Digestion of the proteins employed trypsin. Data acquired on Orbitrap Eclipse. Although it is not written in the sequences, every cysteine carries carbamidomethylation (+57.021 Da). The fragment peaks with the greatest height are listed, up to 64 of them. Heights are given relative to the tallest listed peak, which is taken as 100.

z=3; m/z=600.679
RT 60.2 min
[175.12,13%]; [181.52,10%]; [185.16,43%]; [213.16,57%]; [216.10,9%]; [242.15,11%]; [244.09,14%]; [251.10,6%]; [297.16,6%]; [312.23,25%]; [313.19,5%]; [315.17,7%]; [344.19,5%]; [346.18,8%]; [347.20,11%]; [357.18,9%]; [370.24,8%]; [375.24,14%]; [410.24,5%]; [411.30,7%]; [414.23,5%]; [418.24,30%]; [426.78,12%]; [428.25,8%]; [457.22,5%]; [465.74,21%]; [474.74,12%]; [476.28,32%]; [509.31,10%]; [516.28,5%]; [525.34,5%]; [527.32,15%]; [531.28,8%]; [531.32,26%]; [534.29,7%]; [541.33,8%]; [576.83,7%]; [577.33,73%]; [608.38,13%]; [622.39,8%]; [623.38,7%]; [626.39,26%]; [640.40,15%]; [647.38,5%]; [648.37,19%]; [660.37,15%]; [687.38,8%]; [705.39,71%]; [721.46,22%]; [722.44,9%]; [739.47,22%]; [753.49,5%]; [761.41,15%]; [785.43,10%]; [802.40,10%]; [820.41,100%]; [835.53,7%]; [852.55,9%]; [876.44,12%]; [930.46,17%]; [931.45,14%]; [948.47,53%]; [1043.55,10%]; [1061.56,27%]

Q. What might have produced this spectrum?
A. VLVVNTLLQDGATTTVR [0.99]

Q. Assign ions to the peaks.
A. 175.12 (y1), 185.16 (a2), 213.16 (b2), 216.10 (int NT), 242.15 (int LQ), 244.09 (int QD), 297.16 (int VNT-H2O), 312.23 (b3), 313.19 (int VVN), 315.17 (int VNT), 344.19 (y7-H2O²⁺), 357.18 (int LQD), 375.24 (y3), 411.30 (b4), 414.23 (int VVNT), 428.25 (int VNTL), 465.74 (y9-H2O²⁺), 474.74 (y9²⁺), 476.28 (y4), 525.34 (b5), 531.28 (y10²⁺), 577.33 (y5), 608.38 (b6-H2O), 626.39 (b6), 648.37 (y6), 687.38 (y7-H2O), 705.39 (y7), 721.46 (b7-H2O), 722.44 (b7-NH3), 739.47 (b7), 785.43 (y15-H2O²⁺), 802.40 (y8-H2O), 820.41 (y8), 835.53 (b8-NH3), 852.55 (b8), 930.46 (y9-H2O), 931.45 (y9-NH3), 948.47 (y9), 1043.55 (y10-H2O), 1061.56 (y10)
Likely co-fragmented peptide: LSYVALDYDTELATAR, 3+, precursor 600.97. Ions: 347.20 (y3), 418.24 (y4), 531.32 (y5), 534.29 (b5), 647.38 (b6), 660.37 (y6), 761.41 (y7), 876.44 (y8)